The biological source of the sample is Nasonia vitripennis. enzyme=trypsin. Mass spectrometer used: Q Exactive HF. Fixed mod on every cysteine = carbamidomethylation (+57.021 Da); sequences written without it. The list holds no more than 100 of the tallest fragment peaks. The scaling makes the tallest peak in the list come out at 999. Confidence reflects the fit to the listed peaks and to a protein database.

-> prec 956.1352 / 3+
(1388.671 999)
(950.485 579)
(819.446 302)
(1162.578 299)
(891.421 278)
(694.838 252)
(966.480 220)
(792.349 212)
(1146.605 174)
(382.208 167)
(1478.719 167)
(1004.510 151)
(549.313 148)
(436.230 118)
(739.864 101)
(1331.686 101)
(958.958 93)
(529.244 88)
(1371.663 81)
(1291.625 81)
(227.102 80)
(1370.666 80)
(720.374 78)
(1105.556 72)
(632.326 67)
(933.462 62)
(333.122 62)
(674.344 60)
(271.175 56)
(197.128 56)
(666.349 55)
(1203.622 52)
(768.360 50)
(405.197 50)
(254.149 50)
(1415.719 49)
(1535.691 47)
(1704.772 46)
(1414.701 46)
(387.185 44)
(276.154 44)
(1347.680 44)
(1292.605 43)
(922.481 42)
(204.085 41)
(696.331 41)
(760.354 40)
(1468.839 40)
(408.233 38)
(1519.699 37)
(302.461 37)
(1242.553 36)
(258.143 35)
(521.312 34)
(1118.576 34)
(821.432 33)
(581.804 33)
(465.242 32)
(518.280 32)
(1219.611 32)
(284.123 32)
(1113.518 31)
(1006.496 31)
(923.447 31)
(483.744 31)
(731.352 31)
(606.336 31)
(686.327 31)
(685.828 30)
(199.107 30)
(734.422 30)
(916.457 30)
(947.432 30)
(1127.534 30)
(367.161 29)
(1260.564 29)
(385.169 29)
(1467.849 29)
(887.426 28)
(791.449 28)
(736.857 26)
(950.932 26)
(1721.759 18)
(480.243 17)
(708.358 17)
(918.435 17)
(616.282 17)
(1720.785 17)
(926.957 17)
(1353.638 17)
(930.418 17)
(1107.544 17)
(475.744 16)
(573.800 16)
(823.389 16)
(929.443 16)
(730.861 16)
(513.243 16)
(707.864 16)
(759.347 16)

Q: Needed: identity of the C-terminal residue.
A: Lysine, K.

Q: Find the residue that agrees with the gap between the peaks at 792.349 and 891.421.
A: Between the peaks lies a gap of 99.072, matching valine (V), for which the residue mass is 99.068.

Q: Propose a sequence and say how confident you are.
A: ANLHIGNVMPVGQM[Oxidation]PEGTIVCNLEEK
P(correct): 0.99
Lower-ranked matches: none

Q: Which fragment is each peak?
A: {"197.128": "internal PV", "199.107": "internal PE-CO", "227.102": "internal PE", "254.149": "internal PVG", "258.143": "y2-H2O", "271.175": "a3", "276.154": "y2", "284.123": "internal PEG", "333.122": "internal GQM[Oxidation]", "382.208": "internal PVGQ", "385.169": "internal PEGT", "387.185": "y3-H2O", "405.197": "y3", "408.233": "a4", "436.230": "b4", "475.744": "b9^2", "518.280": "y4", "529.244": "internal PVGQM[Oxidation]", "549.313": "b5", "573.800": "b11^2", "606.336": "b6", "632.326": "y5", "666.349": "b13^2", "685.828": "y12-H2O^2", "686.327": "y12-NH3^2", "694.838": "y12^2", "720.374": "b7", "730.861": "b14-H2O^2", "731.352": "b14-NH3^2", "739.864": "b14^2", "759.347": "y13-H2O^2", "768.360": "y13^2", "791.449": "a8", "792.349": "y6", "819.446": "b8", "823.389": "y14-H2O^2", "891.421": "y7", "923.447": "b18-NH3^2", "926.957": "y17-CH4SO^2", "933.462": "b9-NH3", "950.485": "b9", "958.958": "y17^2", "1004.510": "y8", "1105.556": "y9", "1146.605": "b11", "1162.578": "y10", "1203.622": "b12", "1291.625": "y11", "1331.686": "b13", "1370.666": "y12-H2O", "1371.663": "y12-NH3", "1388.671": "y12", "1478.719": "b14", "1535.691": "y13", "1720.785": "y15"}

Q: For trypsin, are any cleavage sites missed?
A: No.

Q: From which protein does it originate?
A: Large ribosomal subunit protein uL2 (100118050, K7IWL3), residues 94 to 119.

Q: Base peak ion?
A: m/z 1388.671 is labelled y12, which refers to the last 12 residues (PEGTIVCNLEEK), charge 1+.

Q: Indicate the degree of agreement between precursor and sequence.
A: Compared with the calculated m/z (956.1347), the error amounts to +0.5 ppm.